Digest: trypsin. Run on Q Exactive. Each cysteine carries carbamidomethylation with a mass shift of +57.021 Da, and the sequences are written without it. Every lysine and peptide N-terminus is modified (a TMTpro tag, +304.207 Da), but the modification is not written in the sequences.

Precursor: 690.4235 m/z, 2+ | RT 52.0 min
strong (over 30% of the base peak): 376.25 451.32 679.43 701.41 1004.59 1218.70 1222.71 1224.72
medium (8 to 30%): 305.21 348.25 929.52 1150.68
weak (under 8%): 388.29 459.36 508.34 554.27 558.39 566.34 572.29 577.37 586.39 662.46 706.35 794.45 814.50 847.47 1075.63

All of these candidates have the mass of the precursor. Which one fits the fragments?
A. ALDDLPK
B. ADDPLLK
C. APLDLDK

Select C (APLDLDK). Matching b and y ions: 4 for A, 4 for B and 10 for C.

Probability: 98%
Explained peaks: 305.21 is intact tag | 348.25 is a1 | 376.25 is b1 | 451.32 is y1 | 566.34 is y2 | 586.39 is b3 | 679.43 is y3 | 701.41 is b4 | 794.45 is y4 | 814.50 is b5 | 929.52 is b6 | 1004.59 is y6